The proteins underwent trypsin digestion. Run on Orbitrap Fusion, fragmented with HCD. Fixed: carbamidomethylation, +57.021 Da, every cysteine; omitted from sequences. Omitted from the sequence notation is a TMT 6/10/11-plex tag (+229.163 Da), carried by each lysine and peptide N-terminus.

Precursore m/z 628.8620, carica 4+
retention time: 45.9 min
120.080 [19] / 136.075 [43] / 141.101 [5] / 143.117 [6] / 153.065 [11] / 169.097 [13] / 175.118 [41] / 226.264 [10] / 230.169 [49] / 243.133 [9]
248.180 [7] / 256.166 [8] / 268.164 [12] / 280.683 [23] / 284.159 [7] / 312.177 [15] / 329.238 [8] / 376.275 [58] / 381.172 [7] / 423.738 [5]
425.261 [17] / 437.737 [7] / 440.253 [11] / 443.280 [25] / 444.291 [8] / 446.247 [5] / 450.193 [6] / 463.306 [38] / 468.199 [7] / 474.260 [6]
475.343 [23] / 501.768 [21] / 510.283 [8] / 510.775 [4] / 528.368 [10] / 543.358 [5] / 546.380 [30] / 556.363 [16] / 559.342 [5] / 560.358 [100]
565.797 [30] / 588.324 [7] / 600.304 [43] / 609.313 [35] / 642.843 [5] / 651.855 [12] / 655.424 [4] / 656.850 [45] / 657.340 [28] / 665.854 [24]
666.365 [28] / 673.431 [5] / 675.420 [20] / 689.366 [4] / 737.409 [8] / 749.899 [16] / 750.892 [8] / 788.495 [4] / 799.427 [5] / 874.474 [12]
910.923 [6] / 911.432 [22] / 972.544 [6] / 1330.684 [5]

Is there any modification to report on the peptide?
No reportable modification.

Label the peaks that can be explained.
376.275 y1 +K, 463.306 y2 +S, 560.358 y3 +P, 280.683 y3^2, 737.409 b5, 874.474 b6 +H, 437.737 b6^2, 501.768 b7^2 +Q, 565.797 b8^2 +Q, 609.313 b9^2 +S, 665.854 b10^2 +I, 749.899 b12^2 +PA, 799.427 b13^2 +V, 972.544 y16-H2O^2, 600.304 b9-H2O^2, 656.850 b10-H2O^2, 657.340 b10-NH3^2, 141.101 int. PA-CO, 169.097 int. PA, 243.133 int. LE, 268.164 int. PAV, 230.169 whole tag

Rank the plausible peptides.
1) HALDAHQQSIPAVLEIPSK: 0.99

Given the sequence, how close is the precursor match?
Theoretical m/z 628.8627; mass error -1.0 ppm.

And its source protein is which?
V-type proton ATPase subunit F (ATP6V1F, Q16864), residues 76 to 94.